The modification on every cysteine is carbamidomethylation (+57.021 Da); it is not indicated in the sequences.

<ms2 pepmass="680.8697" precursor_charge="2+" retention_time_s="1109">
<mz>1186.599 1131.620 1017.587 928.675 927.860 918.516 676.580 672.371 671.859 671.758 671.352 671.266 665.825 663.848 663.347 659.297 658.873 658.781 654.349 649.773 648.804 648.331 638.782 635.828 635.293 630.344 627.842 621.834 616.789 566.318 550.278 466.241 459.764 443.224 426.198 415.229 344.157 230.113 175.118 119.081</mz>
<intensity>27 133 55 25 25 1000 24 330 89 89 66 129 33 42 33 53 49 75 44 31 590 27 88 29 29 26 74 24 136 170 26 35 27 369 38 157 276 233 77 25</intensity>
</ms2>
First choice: TQNVPINKYQR
Reliability: 99%
Chemical formula: C59H97N19O18 | Error: -0.8 ppm | Intensity explained: 56% | Cleavages seen: 6 of 10
Explained peaks: 175.118 y1; 230.113 b2; 344.157 b3; 415.229 a4; 426.198 b4-NH3; 443.224 b4; 459.764 y7++; 466.241 y3; 566.318 y9++; 621.834 y10-NH3++; 630.344 y10++; 671.859 precursor-H2O++; 918.516 y7; 1017.587 y8; 1131.620 y9

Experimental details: Sample details: run type: standard. Peptide fragmentation: HCD. The peptides are synthetic standards.